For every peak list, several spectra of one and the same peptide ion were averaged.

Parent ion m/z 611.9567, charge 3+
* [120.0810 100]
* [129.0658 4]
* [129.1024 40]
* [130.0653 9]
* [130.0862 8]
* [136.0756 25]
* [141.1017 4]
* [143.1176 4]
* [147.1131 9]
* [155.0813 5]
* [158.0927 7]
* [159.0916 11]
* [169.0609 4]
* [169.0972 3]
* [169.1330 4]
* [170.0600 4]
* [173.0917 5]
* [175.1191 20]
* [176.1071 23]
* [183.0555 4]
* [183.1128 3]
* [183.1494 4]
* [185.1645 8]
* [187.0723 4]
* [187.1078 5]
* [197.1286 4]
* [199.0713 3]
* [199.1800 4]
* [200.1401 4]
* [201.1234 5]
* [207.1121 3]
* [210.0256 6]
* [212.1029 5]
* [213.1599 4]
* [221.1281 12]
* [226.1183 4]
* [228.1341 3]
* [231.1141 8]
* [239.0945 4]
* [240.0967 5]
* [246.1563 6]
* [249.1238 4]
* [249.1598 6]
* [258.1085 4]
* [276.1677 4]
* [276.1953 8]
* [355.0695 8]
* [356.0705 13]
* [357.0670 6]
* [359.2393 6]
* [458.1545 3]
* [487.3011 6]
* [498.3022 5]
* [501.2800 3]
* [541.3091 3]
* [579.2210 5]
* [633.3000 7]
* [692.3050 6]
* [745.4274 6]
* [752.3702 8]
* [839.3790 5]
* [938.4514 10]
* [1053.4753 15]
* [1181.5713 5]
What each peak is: imm. F = 120.0810; imm. Y = 136.0756; y(1) = 175.1191; y(8) = 1053.4753; a(2) = 221.1281; imm. W = 159.0916; y(7) = 938.4514; b(2)-18 = 231.1141; y(6) = 752.3702; y(1)-17 = 158.0927; y(2) = 246.1563; y(3) = 359.2393; y(4) = 487.3011; y(9) = 1181.5713; EGA-18 internal = 240.0967; b(2) = 249.1238; EG-18 internal = 169.0609; FK internal = 276.1677; EGA internal = 258.1085; GA internal = 129.0658; EG internal = 187.0723
Proposed sequence: FTEGAFKDWGY(no2)QLAR, 0.99
Theoretical neutral mass: 1832.8482 Da; Species: Escherichia coli; Stretches of unproven order: F1-T2, E3-F6, G10-Y11

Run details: Species of origin: Escherichia coli. The data were collected using HCD fragmentation.